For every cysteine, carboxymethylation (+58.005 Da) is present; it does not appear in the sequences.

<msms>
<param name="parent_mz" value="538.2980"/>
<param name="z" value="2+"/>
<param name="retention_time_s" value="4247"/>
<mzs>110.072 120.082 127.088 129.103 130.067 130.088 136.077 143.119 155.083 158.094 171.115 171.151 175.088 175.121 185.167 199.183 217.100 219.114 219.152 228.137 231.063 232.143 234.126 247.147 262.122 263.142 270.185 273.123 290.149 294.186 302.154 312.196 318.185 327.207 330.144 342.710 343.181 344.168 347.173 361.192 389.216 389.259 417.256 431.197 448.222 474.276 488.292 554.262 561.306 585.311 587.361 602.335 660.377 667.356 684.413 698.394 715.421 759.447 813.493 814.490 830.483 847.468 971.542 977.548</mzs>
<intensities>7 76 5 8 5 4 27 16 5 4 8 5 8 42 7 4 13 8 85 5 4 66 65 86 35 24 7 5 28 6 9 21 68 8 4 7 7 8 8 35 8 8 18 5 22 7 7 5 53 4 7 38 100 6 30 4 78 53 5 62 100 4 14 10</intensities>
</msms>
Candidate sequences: {"NFVINVVN(deam)R": 0.99}
Mods: deamidation on N8 | Elemental formula: C48H78N14O14 | Calculated monoisotopic mass: 1074.5822 Da | Precursor mass error: -0.7 ppm | Observed mass: 1074.581 Da
Labelled peaks: 175.121 y1 | 290.149 y2 | 389.216 y3 | 488.292 y4 | 602.335 y5 | 715.421 y6 | 814.490 y7 | 262.122 b2 | 361.192 b3 | 474.276 b4 | 158.094 y1-17 | 273.123 y2-17 | 585.311 y5-17 | 698.394 y6-17 | 343.181 b3-18 | 344.168 b3-17 | 234.126 a2 | 327.207 int VIN | 120.082 Imm-F

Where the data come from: The biological material was derived from Sus scrofa. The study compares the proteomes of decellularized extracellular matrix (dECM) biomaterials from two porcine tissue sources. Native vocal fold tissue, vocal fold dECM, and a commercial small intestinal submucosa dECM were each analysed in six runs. Sample details: material: small intestinal submucosa; treatment: decellularized (commercial). The peptides come from proteins digested with trypsin. Instrument: Orbitrap Fusion.